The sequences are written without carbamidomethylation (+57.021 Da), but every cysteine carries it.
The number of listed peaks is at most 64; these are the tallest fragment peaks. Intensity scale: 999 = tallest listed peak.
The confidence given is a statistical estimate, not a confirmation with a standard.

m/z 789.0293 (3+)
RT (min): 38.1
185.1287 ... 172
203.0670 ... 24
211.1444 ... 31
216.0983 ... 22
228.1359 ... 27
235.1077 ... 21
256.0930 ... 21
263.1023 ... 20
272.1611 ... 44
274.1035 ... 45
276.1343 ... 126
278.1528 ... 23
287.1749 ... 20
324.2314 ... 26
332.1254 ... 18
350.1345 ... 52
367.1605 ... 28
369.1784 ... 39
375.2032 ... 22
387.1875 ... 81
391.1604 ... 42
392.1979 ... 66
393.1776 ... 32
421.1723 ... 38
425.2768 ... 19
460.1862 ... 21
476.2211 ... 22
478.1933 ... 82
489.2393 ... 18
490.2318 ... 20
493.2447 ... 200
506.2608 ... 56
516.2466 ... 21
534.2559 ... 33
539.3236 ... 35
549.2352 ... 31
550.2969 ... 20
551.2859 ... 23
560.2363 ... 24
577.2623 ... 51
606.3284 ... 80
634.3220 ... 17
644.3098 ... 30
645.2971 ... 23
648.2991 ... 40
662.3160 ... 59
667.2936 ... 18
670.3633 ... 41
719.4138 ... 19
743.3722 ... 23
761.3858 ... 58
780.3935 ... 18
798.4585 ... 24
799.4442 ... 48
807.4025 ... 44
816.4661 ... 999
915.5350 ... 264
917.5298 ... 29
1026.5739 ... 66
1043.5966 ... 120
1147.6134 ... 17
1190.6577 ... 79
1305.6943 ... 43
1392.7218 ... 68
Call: HADILQEINECDFLFEDEK - about even
Measured neutral mass: 2364.066 Da
Identified fragments:
667.29  y5
550.30  b5
807.40  b7
662.32  b11^2

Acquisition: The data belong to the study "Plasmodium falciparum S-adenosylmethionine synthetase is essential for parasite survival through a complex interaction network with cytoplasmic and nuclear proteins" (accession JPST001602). Sample details: organism: Plasmodium falciparum; strain: NF54; extract: streptavidin pull-down of biotinylated proteins; method: nanoLC-MS/MS Orbitrap Exploris 480 DDA positive mode. The enzyme used for digestion was trypsin. Fragmentation type: HCD.